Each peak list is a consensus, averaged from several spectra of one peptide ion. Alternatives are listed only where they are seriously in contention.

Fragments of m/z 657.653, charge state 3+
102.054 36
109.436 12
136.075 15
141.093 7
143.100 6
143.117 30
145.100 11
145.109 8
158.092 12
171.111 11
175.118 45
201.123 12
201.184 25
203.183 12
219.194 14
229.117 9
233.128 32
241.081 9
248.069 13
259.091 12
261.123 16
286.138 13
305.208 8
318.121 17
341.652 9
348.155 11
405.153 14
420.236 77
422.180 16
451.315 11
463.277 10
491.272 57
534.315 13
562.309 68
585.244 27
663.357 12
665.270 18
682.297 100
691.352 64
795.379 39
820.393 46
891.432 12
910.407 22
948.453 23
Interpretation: (itraq8)-DAAEEAGLDLPYSC(cam)R - uncertain or (itraq8)-DAAEEAGIDLPYSC(cam)R - uncertain
Ions assigned for the first candidate:
102.05,immonium E
136.08,immonium Y
143.12,internal-GL-CO
158.09,y1-NH3
171.11,internal-GL
175.12,y1
201.12,internal-LD-CO
229.12,internal-LD
233.13,internal-PY-CO
241.08,internal-EE-H2O
248.07,internal-SC(cam)
259.09,internal-EE
261.12,internal-PY
286.14,internal-GLD
305.21,whole tag
318.12,y2-NH3
341.65,y5(2+)
348.16,internal-PYS
405.15,y3-NH3
420.24,b1
422.18,y3
463.28,a2
491.27,b2
534.32,a3
562.31,b3
585.24,y4
663.36,a4
665.27,y5-NH3
682.30,y5
691.35,b4
795.38,y6
820.39,b5
891.43,b6
910.41,y7
948.45,b7

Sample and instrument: The sample comes from Arabidopsis thaliana. The fragments were produced by HCD.